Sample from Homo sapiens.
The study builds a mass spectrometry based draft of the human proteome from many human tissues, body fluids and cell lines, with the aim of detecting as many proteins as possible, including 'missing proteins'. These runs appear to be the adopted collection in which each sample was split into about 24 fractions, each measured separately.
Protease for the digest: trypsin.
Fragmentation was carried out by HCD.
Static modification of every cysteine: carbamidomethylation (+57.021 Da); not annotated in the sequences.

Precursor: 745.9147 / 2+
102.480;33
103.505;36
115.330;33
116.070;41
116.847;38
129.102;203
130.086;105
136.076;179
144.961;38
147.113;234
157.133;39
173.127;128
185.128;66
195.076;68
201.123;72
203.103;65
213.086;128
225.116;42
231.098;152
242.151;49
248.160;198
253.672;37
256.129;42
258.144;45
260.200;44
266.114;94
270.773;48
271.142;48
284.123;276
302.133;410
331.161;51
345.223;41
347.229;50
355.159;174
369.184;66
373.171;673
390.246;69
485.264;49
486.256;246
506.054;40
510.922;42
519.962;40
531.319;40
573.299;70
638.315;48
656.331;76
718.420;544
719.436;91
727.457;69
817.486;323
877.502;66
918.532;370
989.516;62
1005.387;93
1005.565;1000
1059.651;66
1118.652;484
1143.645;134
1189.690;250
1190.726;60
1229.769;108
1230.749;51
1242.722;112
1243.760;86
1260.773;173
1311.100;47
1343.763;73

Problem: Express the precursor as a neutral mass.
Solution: The neutral mass is 1489.815 Da, from (m/z − 1.00728) × 2.

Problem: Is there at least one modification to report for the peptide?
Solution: Affirmative: acetylation on the N-terminus.

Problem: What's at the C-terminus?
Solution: The residue is lysine (K).

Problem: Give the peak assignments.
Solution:
- y1 +K, 147.113
- y3 +SR, 390.246
- y7, 718.420
- y8 +V, 817.486
- y9 +T, 918.532
- y10 +S, 1005.565
- y11 +L, 1118.652
- y12 +A, 1189.690
- b2 +(+42.01)-TS, 231.098
- b3 +A, 302.133
- b4 +A, 373.171
- b5 +L, 486.256
- y1-H2O, 129.102
- y1-NH3, 130.086
- y13-H2O, 1242.722
- b2-H2O, 213.086
- b3-H2O, 284.123
- b4-H2O, 355.159
- b7-H2O, 656.331
- a1, 116.070
- a2, 203.103
- AL-CO internal, 157.133
- LS-CO internal, 173.127
- AL internal, 185.128
- LS internal, 201.123
- TVG internal, 258.144

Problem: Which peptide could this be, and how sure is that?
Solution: (+42.01)-TSAALSTVGSAISRK
How sure: confident, 99%

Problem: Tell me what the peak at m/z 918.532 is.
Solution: The peak at m/z 918.532 is y9: the last 9 residues (TVGSAISRK), charge 1+.

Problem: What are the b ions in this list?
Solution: b2, b3, b4 and b5.

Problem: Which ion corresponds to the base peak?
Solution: m/z 1005.565 = y10; the last 10 residues (STVGSAISRK), charge 1+.